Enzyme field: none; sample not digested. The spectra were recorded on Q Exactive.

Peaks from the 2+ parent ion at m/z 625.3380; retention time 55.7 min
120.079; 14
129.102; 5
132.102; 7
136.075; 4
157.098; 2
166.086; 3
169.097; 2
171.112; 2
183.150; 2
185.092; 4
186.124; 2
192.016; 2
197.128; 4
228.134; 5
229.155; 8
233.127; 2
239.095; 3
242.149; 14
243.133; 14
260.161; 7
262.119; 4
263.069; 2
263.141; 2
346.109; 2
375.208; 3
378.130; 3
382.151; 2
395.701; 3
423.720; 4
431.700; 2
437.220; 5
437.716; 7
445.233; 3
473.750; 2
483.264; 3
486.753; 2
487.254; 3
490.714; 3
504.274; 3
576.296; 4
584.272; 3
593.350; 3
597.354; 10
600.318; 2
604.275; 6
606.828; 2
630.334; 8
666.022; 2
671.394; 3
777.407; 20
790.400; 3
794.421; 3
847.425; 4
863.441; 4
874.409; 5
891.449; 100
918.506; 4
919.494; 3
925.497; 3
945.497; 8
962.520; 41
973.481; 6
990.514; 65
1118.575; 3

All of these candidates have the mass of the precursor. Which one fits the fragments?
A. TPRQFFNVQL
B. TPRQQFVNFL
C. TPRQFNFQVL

A, i.e. TPRQFFNVQL. How many b and y ions does each candidate match? 8 for A, 3 for B and 5 for C.

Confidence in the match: secure, 99%
Peaks accounted for:
120.079  immonium F
132.102  y1
171.112  a2
228.134  int VQ
242.149  y2-18
243.133  y2-17
260.161  y2
262.119  int FN
437.220  b7-18^2
437.716  b7-17^2
483.264  b4
486.753  b8-18^2
487.254  b8-17^2
630.334  b5
777.407  b6
790.400  int PRQFFN
891.449  b7
962.520  a8
973.481  b8-17
990.514  b8
1118.575  b9